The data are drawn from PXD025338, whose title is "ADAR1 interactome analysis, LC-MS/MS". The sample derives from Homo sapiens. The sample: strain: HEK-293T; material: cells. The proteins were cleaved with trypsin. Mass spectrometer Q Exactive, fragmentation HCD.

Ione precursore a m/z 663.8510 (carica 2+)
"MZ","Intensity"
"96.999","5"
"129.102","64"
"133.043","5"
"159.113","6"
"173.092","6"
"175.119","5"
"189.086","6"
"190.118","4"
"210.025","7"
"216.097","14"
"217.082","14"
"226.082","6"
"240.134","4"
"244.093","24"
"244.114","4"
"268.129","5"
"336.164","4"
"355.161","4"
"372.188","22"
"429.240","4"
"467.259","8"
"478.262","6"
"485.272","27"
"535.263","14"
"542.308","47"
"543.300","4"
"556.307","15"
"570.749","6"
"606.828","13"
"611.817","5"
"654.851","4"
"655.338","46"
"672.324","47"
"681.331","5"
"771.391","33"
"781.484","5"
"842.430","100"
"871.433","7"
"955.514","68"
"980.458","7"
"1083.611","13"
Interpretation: NEKIAVHC[+57.0215]TVR
Confidence in the match: firm
Modified residues: carbamidomethylation on C8
Theoretical neutral mass: 1325.6874 Da
Error: +0.0 ppm
Protein: Large ribosomal subunit protein uL5 (RPL11, P62913)
Protein's organism: Homo sapiens
Observed mass: 1325.687 Da
Order not shown by the fragments: C8-V10
Peak identities: 133.043 is C(cam) immonium, 175.119 is y1, 216.097 is a2, 226.082 is b2-H2O, 244.093 is b2, 355.161 is b3-NH3, 372.188 is b3, 467.259 is b4-H2O, 478.262 is y8 2+, 485.272 is b4, 535.263 is y4, 542.308 is y9 2+, 556.307 is b5, 606.828 is y10 2+, 654.851 is precursor-H2O 2+, 655.338 is precursor-NH3 2+, 672.324 is y5, 771.391 is y6, 842.430 is y7, 955.514 is y8, 1083.611 is y9